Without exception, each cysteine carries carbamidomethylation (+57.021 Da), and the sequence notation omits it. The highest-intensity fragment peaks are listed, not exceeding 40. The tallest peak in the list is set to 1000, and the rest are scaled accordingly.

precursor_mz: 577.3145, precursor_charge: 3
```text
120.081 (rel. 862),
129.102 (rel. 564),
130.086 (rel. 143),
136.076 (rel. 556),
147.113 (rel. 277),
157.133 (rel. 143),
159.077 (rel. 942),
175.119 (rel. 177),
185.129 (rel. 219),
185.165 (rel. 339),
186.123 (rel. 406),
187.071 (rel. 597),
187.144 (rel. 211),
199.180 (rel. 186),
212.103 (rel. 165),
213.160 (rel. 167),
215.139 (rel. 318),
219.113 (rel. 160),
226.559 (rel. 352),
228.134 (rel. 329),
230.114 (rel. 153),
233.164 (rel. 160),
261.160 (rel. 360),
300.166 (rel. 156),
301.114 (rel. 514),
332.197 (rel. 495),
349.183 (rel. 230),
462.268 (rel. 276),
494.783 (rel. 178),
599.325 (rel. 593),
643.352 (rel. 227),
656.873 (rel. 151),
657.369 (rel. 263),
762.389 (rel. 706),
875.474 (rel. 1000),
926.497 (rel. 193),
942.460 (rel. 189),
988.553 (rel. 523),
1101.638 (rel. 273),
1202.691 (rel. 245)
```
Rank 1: DANVQTLILYHISSR (near certain, 99%)
Mods: none; Chemical formula: C76H124N22O24; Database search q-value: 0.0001; From protein: Metal-dependent hydrolase, beta-lactamase superfamily III (Ferpe_1433, H9UDB1); Residues: 234-248; Measured neutral mass: 1728.922 Da
What each peak is:
```text
120.081 (rel. 862) (n/a),
129.102 (rel. 564) (n/a),
130.086 (rel. 143) (n/a),
136.076 (rel. 556) (Y immonium),
147.113 (rel. 277) (n/a),
157.133 (rel. 143) (n/a),
159.077 (rel. 942) (a2),
175.119 (rel. 177) (y1),
185.129 (rel. 219) (n/a),
185.165 (rel. 339) (n/a),
186.123 (rel. 406) (n/a),
187.071 (rel. 597) (b2),
187.144 (rel. 211) (internal-TL-CO),
199.180 (rel. 186) (n/a),
212.103 (rel. 165) (internal-QT-H2O),
213.160 (rel. 167) (n/a),
215.139 (rel. 318) (internal-TL),
219.113 (rel. 160) (n/a),
226.559 (rel. 352) (n/a),
228.134 (rel. 329) (internal-VQ),
230.114 (rel. 153) (internal-QT),
233.164 (rel. 160) (n/a),
261.160 (rel. 360) (n/a),
300.166 (rel. 156) (y5^2+),
301.114 (rel. 514) (b3),
332.197 (rel. 495) (n/a),
349.183 (rel. 230) (y3),
462.268 (rel. 276) (y4),
494.783 (rel. 178) (y8^2+),
599.325 (rel. 593) (y5),
643.352 (rel. 227) (n/a),
656.873 (rel. 151) (y11-H2O^2+),
657.369 (rel. 263) (y11-NH3^2+),
762.389 (rel. 706) (y6),
875.474 (rel. 1000) (y7),
926.497 (rel. 193) (n/a),
942.460 (rel. 189) (n/a),
988.553 (rel. 523) (y8),
1101.638 (rel. 273) (y9),
1202.691 (rel. 245) (y10)
```

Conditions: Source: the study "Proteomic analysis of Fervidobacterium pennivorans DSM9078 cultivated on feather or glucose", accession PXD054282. The biological material was derived from Fervidobacterium pennivorans DSM 9078. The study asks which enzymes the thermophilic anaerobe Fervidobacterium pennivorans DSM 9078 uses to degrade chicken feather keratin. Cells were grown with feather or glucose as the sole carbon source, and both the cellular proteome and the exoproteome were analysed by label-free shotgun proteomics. Sample conditions: strain: DSM 9078; genome: CP003260. Proteins were digested with trypsin. Measured on Orbitrap Exploris 480.